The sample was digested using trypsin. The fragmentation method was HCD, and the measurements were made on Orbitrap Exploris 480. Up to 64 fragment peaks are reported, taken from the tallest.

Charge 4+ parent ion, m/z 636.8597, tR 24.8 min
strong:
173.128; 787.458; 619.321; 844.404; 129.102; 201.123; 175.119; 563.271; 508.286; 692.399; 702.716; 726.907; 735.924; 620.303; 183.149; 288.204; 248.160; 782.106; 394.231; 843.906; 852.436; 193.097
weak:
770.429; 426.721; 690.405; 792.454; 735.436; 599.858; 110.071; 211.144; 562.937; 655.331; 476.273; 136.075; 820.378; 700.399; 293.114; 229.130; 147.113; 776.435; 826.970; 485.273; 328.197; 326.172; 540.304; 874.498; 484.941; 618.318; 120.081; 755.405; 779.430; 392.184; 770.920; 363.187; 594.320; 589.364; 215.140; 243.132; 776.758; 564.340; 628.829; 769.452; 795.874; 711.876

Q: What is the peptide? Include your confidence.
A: SIPLDKHGRIPLAANSSPTILDTK
Estimated probability: 99%

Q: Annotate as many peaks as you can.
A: 110.071 immonium H, 129.102 y1-H2O, 147.113 y1, 173.128 a2, 201.123 b2, 248.160 y2, 326.172 int PLD, 363.187 y3, 394.231 y7^2, 476.273 y4, 540.304 int PTILD, 690.405 y6, 735.436 b14^2, 769.452 y7-H2O, 770.429 y7-NH3, 782.106 y22^3, 787.458 y7, 792.454 b15^2, 826.970 b16-H2O^2, 874.498 y8

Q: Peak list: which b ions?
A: b2, b14 and b15.

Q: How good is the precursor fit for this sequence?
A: The computed m/z is 636.8591; the error is therefore +1.0 ppm.

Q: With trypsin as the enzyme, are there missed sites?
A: The number of missed sites is 2: after K6 and R9.

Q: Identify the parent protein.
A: CHASE2 domain-containing protein (Amuc_1698, B2UM72), residues 268 to 291.